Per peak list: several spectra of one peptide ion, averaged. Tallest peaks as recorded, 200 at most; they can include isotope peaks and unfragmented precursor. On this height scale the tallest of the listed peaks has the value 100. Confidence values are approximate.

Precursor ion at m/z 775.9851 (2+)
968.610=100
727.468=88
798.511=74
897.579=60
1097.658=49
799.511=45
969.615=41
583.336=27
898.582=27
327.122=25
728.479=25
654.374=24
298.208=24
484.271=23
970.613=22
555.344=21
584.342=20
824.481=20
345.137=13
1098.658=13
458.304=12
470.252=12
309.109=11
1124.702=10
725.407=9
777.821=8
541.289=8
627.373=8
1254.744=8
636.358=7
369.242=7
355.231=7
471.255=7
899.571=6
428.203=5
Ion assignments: y4 (458.304), y7 +GLV (727.468), y8 +A (798.511), y9 +V (897.579), y10 +A (968.610), y12 +GV (1124.702), y13 2+ +E (627.373), b3 +ALL (298.208), b5 +EG (484.271), b6 +V (583.336), b7 +A (654.374), b9 +VA (824.481), b7-H2O (636.358), a6 (555.344), b6 isotope (584.342), y7 isotope (728.479), y8 isotope (799.511), y9 isotope (898.582), y9 2nd isotope (899.571), y10 isotope (969.615), y10 2nd isotope (970.613)
Matches:
1. ALLEGVAVAGLVGILR	0.99
Elemental formula: C71H127N19O19 | Calculated monoisotopic mass: 1549.9556 Da | Bonds covered: 8 of 15 | Stretches of unproven order: A1-L3, G10-V12, G13-R16

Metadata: Sample species: Zea mays. Precursor fragmentation: CID.